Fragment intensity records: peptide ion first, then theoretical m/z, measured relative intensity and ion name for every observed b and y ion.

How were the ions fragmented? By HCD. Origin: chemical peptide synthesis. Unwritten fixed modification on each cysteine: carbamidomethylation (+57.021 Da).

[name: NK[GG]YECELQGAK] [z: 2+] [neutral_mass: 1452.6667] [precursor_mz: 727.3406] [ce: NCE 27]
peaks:
147.11  6% [y(1)]
218.15  3% [y(2)]
275.17  17% [y(3)]
357.19  45% [b(2)]
403.23  9% [y(4)]
516.31  8% [y(5)]
520.25  15% [b(3)]
645.36  8% [y(6)]
649.29  4% [b(4)]
670.32  39% [y(10)^2]
805.39  22% [y(7)]
934.43  39% [y(8)]
1051.45  4% [b(7)]
1097.49  100% [y(9)]
1179.51  6% [b(8)]
$$$$

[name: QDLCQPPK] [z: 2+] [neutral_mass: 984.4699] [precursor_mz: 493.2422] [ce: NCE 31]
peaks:
147.11  6% [y(1)]
244.09  8% [b(2)]
244.17  29% [y(2)]
315.16  3% [y(5)^2]
341.22  100% [y(3)]
357.18  9% [b(3)]
371.70  4% [y(6)^2]
469.28  6% [y(4)]
517.21  3% [b(4)]
629.31  25% [y(5)]
742.39  15% [y(6)]
839.37  2% [b(7)]
857.42  8% [y(7)]
$$$$

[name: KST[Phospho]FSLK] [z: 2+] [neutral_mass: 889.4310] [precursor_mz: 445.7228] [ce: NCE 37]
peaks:
147.11  100% [y(1)]
216.13  14% [b(2)]
260.20  37% [y(2)]
347.23  39% [y(3)]
397.15  5% [b(3)]
494.30  29% [y(4)]
631.25  4% [b(5)]
762.34  2% [y(6)]
$$$$

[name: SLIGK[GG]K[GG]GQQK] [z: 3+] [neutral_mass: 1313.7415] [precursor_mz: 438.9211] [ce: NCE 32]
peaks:
147.11  35% [y(1)]
201.12  61% [b(2)]
275.17  16% [y(2)]
428.26  10% [b(6)^2]
460.25  58% [y(4)]
472.77  75% [y(6)^2]
501.28  100% [y(7)^2]
520.80  7% [b(8)^2]
557.82  75% [y(8)^2]
702.39  53% [y(5)]
944.53  11% [y(6)]
1001.55  23% [y(7)]
$$$$

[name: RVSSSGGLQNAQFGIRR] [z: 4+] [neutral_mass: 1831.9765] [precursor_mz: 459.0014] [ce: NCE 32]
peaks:
175.12  14% [y(1)]
251.17  4% [y(4)^2]
256.18  3% [b(2)]
287.65  1% [b(6)^2]
316.16  3% [b(7)^2]
324.70  7% [y(5)^2]
343.21  4% [b(3)]
372.70  1% [b(8)^2]
388.73  7% [y(6)^2]
424.25  22% [y(7)^2]
430.24  9% [b(4)]
481.27  75% [y(8)^2]
501.33  3% [y(4)]
517.27  8% [b(5)]
529.27  2% [b(11)^2]
545.30  92% [y(9)^2]
574.29  13% [b(6)]
601.84  9% [y(10)^2]
630.35  12% [y(11)^2]
631.32  100% [b(7)]
648.39  3% [y(5)]
658.86  14% [y(12)^2]
702.38  2% [y(13)^2]
744.40  14% [b(8)]
872.46  2% [b(9)]
$$$$

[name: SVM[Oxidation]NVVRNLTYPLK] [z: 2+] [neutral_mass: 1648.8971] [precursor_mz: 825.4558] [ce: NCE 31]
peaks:
147.11  30% [y(1)]
187.11  6% [b(2)]
260.20  9% [y(2)]
357.25  100% [y(3)]
520.31  17% [y(4)]
565.80  6% [b(10)^2]
621.36  6% [y(5)]
732.41  6% [y(12)^2]
1103.66  6% [y(9)]
1130.60  9% [b(10)]
1293.66  38% [b(11)]
1503.80  2% [b(13)]
$$$$

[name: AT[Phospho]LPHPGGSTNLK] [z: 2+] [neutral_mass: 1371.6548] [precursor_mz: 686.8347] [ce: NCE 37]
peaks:
147.11  11% [y(1)]
260.20  5% [y(2)]
374.24  3% [y(3)]
387.21  2% [y(8)^2]
455.74  5% [y(9)^2]
475.29  5% [y(4)]
504.27  6% [y(10)^2]
562.32  2% [y(5)]
619.34  5% [y(6)]
676.36  10% [y(7)]
773.42  100% [y(8)]
910.47  7% [y(9)]
1007.53  17% [y(10)]
$$$$

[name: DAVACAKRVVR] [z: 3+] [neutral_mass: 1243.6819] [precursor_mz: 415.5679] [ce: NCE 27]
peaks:
175.12  4% [y(1)]
187.07  18% [b(2)]
286.14  3% [b(3)]
364.75  2% [y(6)^2]
444.76  15% [y(7)^2]
480.28  100% [y(8)^2]
529.82  78% [y(9)^2]
565.33  3% [y(10)^2]
$$$$

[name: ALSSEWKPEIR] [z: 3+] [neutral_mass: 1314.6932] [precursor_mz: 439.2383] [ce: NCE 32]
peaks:
175.12  9% [y(1)]
185.13  16% [b(2)]
257.65  3% [y(4)^2]
288.20  33% [y(2)]
321.70  3% [y(5)^2]
414.74  9% [y(6)^2]
417.25  3% [y(3)]
479.26  3% [y(7)^2]
514.30  100% [y(4)]
522.78  13% [y(8)^2]
566.29  39% [y(9)^2]
622.84  4% [y(10)^2]
642.39  28% [y(5)]
828.47  20% [y(6)]
957.52  6% [y(7)]
1044.55  1% [y(8)]
$$$$

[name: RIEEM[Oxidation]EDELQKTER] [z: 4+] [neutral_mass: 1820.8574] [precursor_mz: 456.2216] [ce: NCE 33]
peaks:
175.12  35% [y(1)]
203.11  4% [y(3)^2]
264.64  2% [b(4)^2]
267.16  9% [y(4)^2]
270.19  48% [b(2)]
304.16  23% [y(2)]
331.19  7% [y(5)^2]
338.16  3% [b(5)^2]
387.73  22% [y(6)^2]
399.24  77% [b(3)]
405.21  100% [y(3)]
452.25  28% [y(7)^2]
509.76  55% [y(8)^2]
528.28  87% [b(4)]
533.30  73% [y(4)]
574.28  46% [y(9)^2]
647.80  7% [y(10)^2]
661.36  41% [y(5)]
675.31  11% [b(5)]
774.45  16% [y(6)]
903.49  4% [y(7)]
1018.52  3% [y(8)]
$$$$

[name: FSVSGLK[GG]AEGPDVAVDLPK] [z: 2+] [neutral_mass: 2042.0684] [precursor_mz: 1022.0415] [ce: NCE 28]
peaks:
147.11  5% [y(1)]
235.11  5% [b(2)]
244.17  57% [y(2)]
357.25  17% [y(3)]
421.21  5% [b(4)]
472.28  22% [y(4)]
571.34  17% [y(5)]
591.31  9% [b(6)]
642.38  16% [y(6)]
726.89  18% [y(13)^2]
741.45  11% [y(7)]
783.43  6% [y(14)^2]
811.94  14% [y(15)^2]
833.45  41% [b(7)]
843.92  7% [b(16)^2]
855.46  44% [y(16)^2]
904.49  22% [b(8)]
904.99  16% [y(17)^2]
948.51  5% [y(18)^2]
953.53  28% [y(9)]
1010.55  78% [y(10)]
1033.53  32% [b(9)]
1090.55  10% [b(10)]
1139.59  62% [y(11)]
1210.63  100% [y(12)]
1401.70  13% [b(13)]
1452.77  50% [y(13)]
1571.81  5% [b(15)]
1622.87  9% [y(15)]
1686.83  7% [b(16)]
1799.92  12% [b(17)]
$$$$

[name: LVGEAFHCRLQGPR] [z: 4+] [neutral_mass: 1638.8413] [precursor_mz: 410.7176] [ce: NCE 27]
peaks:
175.12  2% [y(1)]
213.16  6% [b(2)]
329.19  2% [y(3)]
341.85  11% [y(8)^3]
363.72  3% [y(6)^2]
390.87  7% [y(9)^3]
414.55  21% [y(10)^3]
443.74  22% [y(7)^2]
457.25  2% [y(4)]
457.56  7% [y(11)^3]
476.57  100% [y(12)^3]
509.59  24% [y(13)^3]
512.27  40% [y(8)^2]
570.34  2% [y(5)]
585.80  31% [y(9)^2]
621.32  53% [y(10)^2]
685.84  11% [y(11)^2]
714.35  34% [y(12)^2]
$$$$

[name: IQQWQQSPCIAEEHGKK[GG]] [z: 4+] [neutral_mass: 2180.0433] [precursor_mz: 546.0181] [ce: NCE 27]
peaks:
242.15  13% [b(2)]
261.16  7% [y(1)]
370.21  13% [b(3)]
389.25  2% [y(2)]
428.21  23% [y(10)^3]
446.27  5% [y(3)]
456.73  4% [y(7)^2]
457.22  7% [y(11)^3]
513.27  6% [y(8)^2]
556.29  9% [b(4)]
583.33  6% [y(4)]
593.29  13% [y(9)^2]
641.81  100% [y(10)^2]
684.35  10% [b(5)]
685.33  33% [y(11)^2]
712.37  4% [y(5)]
749.36  5% [y(12)^2]
812.40  4% [b(6)]
813.39  2% [y(13)^2]
841.42  4% [y(6)]
899.44  1% [b(7)]
912.45  11% [y(7)]
1025.54  5% [y(8)]
1185.57  2% [y(9)]
$$$$